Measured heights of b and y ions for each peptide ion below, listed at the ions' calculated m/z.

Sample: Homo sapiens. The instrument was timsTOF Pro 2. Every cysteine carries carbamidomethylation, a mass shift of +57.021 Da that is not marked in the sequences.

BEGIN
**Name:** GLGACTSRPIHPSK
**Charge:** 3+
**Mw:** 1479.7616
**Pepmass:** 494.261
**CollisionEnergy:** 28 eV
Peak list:
- 228.134(12) (b3)
- 234.145(2) (y2)
- 299.171(2) (b4)
- 331.198(55) (y3)
- 461.267(15) (y8²⁺)
- 468.257(10) (y4)
- 511.791(15) (y9²⁺)
- 591.806(13) (y10²⁺)
- 627.325(16) (y11²⁺)
- 655.835(100) (y12²⁺)
- 678.393(13) (y6)
- 712.377(12) (y13²⁺)
- 803.383(16) (b8)
- 834.494(9) (y7)
- 921.526(2) (y8)
- 1013.520(13) (b10)
- 1022.574(10) (y9)
END

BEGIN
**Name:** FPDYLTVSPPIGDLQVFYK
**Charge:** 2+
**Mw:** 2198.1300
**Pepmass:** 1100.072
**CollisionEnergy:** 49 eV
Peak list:
- 310.176(10) (y2)
- 360.155(79) (b3)
- 457.245(69) (y3)
- 523.219(71) (b4)
- 556.313(100) (y4)
- 636.303(90) (b5)
- 684.372(53) (y5)
- 737.350(53) (b6)
- 797.456(23) (y6)
- 836.419(75) (b7)
- 923.451(70) (b8)
- 969.504(34) (y8)
- 1179.641(83) (y10)
- 1230.641(53) (b11)
- 1276.694(63) (y11)
- 1363.726(82) (y12)
END

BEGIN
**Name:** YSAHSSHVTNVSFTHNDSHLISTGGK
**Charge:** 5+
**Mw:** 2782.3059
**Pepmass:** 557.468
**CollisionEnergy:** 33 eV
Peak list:
- 261.156(44) (y3)
- 362.203(86) (y4)
- 449.235(100) (y5)
- 459.199(44) (b4)
- 485.723(66) (b9²⁺)
- 542.744(72) (b10²⁺)
- 546.231(45) (b5)
- 562.320(49) (y6)
- 592.278(61) (b11²⁺)
- 633.315(54) (y12²⁺)
- 675.404(64) (y7)
- 683.839(64) (y13²⁺)
- 770.322(75) (b7)
- 869.390(6) (b8)
- 899.495(32) (y9)
- 907.445(60) (y17²⁺)
- 942.917(51) (b17²⁺)
- 986.433(82) (b18²⁺)
- 1014.521(40) (y10)
END

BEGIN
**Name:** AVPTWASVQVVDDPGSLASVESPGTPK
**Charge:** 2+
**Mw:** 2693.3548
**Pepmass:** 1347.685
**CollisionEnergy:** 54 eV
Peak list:
- 345.213(64) (y3)
- 499.287(51) (y5)
- 555.293(20) (b5)
- 586.320(47) (y6)
- 626.330(61) (b6)
- 713.362(34) (b7)
- 715.362(100) (y7)
- 812.430(82) (b8)
- 814.430(59) (y8)
- 901.463(55) (y9)
- 940.489(40) (b9)
- 972.500(28) (y10)
- 1039.557(38) (b10)
- 1085.584(34) (y11)
- 1138.625(16) (b11)
- 1229.637(14) (y13)
- 1253.652(27) (b12)
- 1326.690(30) (y14)
- 1368.679(30) (b13)
- 1441.717(23) (y15)
- 1556.744(42) (y16)
- 1609.786(34) (b16)
- 1655.812(42) (y17)
END

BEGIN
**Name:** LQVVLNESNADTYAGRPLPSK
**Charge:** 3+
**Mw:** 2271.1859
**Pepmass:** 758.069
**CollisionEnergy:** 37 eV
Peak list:
- 331.198(9) (y3)
- 341.218(82) (b3)
- 754.457(60) (y7)
- 825.494(64) (y8)
- 860.418(85) (y16²⁺)
- 916.961(63) (y17²⁺)
- 966.495(100) (y18²⁺)
- 1016.029(46) (y19²⁺)
END